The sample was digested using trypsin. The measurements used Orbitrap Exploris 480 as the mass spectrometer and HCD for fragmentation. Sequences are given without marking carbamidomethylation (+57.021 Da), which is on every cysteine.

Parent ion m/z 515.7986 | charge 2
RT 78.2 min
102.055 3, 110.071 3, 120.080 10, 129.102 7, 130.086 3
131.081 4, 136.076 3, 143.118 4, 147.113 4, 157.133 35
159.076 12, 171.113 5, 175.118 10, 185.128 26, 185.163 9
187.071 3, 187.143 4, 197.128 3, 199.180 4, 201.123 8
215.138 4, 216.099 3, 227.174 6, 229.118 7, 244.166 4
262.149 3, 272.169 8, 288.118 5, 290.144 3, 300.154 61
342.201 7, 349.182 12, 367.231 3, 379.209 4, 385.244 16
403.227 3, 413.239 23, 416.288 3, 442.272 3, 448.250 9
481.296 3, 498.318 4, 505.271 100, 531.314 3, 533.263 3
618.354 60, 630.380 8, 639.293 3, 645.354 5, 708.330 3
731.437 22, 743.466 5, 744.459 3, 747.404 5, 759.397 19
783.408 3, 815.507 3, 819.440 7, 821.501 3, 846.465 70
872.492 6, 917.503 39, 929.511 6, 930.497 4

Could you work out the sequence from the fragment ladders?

A neutral mass of 1029.583 Da follows from the precursor at m/z 515.7986 with charge 2+.

y ions: C-terminus first, starting mass water plus a proton (19.018):
y1 175.118: +156.100 = R
y2 262.149: +87.031 = S
y3 349.182: +87.033 = S
y4 448.250: +99.068 = V
y5 505.271: +57.021 = G
y6 618.354: +113.083 = L/I
y7 731.437: +113.083 = L/I
y8 846.465: +115.028 = D
y9 917.503: +71.038 = A
Beyond the last y ion, up to the whole peptide (MH+): 113.09 = L/I

The b ladder begins at 1.007 (a proton) and is read from the N-terminus:
b2 185.128: +184.121 = possibly A + L/I
b3 300.154: +115.026 = D
b4 413.239: +113.085 = L/I

Record: peptide IADLLGVSSR, matched; mass 1029.582 Da, calculated. These steps cannot tell L from I.

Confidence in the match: 99%
Assigned peaks:
| m/z | ion |
|---|---|
| 143.12 | LG-CO internal |
| 157.13 | a2 |
| 159.08 | AD-CO internal |
| 171.11 | LG internal |
| 175.12 | y1 |
| 185.13 | b2 |
| 187.07 | AD internal |
| 199.18 | LL-CO internal |
| 201.12 | DL-CO internal |
| 227.17 | LL internal |
| 229.12 | DL internal |
| 262.15 | y2 |
| 300.15 | b3 |
| 342.20 | DLL internal |
| 349.18 | y3 |
| 385.24 | a4 |
| 413.24 | b4 |
| 448.25 | y4 |
| 505.27 | y5 |
| 618.35 | y6 |
| 731.44 | y7 |
| 846.47 | y8 |
| 917.50 | y9 |